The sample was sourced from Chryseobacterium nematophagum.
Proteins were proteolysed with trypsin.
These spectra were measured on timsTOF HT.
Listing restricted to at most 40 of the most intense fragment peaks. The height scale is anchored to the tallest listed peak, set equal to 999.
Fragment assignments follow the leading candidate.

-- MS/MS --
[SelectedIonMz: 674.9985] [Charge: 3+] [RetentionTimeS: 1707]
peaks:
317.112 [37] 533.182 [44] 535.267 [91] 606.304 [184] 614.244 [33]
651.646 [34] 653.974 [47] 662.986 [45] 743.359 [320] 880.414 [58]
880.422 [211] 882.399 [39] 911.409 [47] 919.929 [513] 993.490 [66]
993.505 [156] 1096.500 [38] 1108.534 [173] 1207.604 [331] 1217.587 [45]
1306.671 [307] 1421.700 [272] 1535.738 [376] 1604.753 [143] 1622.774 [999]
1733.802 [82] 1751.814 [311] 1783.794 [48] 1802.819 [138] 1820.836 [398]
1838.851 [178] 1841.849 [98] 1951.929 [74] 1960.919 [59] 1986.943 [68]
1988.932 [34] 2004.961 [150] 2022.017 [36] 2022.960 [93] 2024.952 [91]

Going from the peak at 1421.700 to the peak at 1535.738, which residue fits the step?
It works out to 114.038, which fits asparagine (N) (residue mass 114.043).

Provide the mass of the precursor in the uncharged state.
With 1.00728 as the proton mass, (m/z − 1.00728) × 3 = 2021.974 Da.

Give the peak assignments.
317.112 -> internal-SND | 535.267 -> y5 | 606.304 -> y6 | 743.359 -> y7 | 880.422 -> y8 | 911.409 -> y17-NH3++ | 919.929 -> y17++ | 993.505 -> y9 | 1108.534 -> y10 | 1207.604 -> y11 | 1306.671 -> y12 | 1421.700 -> y13 | 1535.738 -> y14 | 1604.753 -> y15-H2O | 1622.774 -> y15 | 1733.802 -> y16-H2O | 1751.814 -> y16 | 1820.836 -> y17-H2O | 1838.851 -> y17 | 1951.929 -> y18 | 2022.960 -> parent

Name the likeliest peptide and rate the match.
1. ALSESNDVVDIHHAGTAMR 99%

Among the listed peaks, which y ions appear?
y5, y6, y7, y8, y9, y10, y11, y12, y13, y14, y15, y16, y17 and y18.

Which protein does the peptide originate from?
3-phosphoshikimate 1-carboxyvinyltransferase (D1631_18045, A0A3M7TN36), residues 53 to 71 (not unique: other genes encoding it, 1).

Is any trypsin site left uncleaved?
None present.

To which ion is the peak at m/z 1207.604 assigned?
You are looking at y11 at m/z 1207.604, which corresponds to the last 11 residues (VDIHHAGTAMR), charge 1+.